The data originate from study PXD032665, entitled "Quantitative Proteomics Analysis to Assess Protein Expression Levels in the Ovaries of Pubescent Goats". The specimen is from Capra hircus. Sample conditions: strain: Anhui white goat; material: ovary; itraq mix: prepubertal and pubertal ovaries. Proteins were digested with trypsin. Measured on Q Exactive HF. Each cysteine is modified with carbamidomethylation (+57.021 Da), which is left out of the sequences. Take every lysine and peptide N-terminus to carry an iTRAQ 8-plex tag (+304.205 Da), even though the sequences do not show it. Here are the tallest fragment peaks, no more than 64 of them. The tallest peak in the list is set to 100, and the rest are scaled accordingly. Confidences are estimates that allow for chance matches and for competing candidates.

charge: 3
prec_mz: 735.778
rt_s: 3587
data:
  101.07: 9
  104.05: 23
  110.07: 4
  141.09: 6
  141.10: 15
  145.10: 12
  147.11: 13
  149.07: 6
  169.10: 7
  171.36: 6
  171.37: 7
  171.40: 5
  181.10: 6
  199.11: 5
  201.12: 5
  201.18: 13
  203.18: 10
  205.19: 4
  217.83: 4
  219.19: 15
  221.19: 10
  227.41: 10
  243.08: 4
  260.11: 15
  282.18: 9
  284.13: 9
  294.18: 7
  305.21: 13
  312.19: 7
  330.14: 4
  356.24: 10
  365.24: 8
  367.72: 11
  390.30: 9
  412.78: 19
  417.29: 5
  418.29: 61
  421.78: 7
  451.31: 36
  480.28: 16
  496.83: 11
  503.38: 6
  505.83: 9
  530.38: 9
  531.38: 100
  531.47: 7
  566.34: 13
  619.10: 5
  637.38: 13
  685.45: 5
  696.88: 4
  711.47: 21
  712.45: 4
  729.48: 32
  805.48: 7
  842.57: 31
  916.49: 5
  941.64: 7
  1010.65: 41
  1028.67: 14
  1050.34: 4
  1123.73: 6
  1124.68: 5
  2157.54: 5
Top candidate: LIPTLVSIMQAPADK
Probability: 0.99
Elemental formula: C86[13C]14H173N23[15N]2O27S
Theoretical neutral mass: 2204.3064 Da
Intensity explained: 64%
Protein match: Importin 9 (IPO9, A0A452EQA5)
Protein positions: 647-661
Observed mass: 2204.312 Da
Order taken from the database: P3-T4, I8-Q10
Peak assignments: 451.31 y1, 566.34 y2, 637.38 y3, 367.72 y4++, 805.48 y5, 418.29 b1, 531.38 b2, 729.48 b4, 842.57 b5, 941.64 b6, 1028.67 b7, 916.49 y6-NH3, 711.47 b4-H2O, 1010.65 b7-H2O, 1123.73 b8-H2O, 390.30 a1, 503.38 a2, 141.10 internal AP-CO, 169.10 internal AP, 181.10 internal PT-H2O, 199.11 internal PT, 201.12 internal SI, 260.11 internal MQ, 284.13 internal PAD, 294.18 internal IPT-H2O, 312.19 internal IPT, 101.07 imm(Q), 104.05 imm(M)